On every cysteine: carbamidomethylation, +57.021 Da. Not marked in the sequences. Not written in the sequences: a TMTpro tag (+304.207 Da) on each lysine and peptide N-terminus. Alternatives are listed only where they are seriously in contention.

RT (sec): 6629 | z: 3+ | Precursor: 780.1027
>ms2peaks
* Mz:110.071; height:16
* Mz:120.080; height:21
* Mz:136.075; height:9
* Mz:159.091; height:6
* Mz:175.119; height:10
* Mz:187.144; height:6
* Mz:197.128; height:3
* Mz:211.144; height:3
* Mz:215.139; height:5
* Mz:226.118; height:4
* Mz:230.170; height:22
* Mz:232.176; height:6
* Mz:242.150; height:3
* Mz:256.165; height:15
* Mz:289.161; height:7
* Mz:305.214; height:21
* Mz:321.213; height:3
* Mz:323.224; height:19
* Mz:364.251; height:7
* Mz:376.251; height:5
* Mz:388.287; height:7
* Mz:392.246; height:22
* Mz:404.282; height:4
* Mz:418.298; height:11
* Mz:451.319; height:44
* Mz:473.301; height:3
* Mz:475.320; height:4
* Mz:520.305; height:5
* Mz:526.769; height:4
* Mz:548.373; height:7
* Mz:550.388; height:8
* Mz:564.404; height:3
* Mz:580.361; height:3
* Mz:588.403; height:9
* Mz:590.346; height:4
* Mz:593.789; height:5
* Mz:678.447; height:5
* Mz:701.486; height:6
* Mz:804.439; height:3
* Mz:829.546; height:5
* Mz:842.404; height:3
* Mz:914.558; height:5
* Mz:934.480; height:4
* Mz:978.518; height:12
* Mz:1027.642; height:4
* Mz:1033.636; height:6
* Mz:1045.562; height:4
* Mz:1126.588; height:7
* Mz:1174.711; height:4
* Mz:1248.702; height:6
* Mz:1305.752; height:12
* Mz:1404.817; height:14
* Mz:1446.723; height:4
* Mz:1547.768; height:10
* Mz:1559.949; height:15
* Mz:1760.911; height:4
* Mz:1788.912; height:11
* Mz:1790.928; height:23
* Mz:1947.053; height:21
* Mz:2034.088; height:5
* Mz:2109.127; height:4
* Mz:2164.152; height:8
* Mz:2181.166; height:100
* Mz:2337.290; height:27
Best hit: not identified
Observed mass: 2337.286 Da

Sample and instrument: The sample was prepared from Mus musculus. Conditions of this sample: material: chondrocytes; extract: total protein (unenriched); fraction: 01. Cleaved with trypsin. Mass spectrometer used: Orbitrap Fusion Lumos.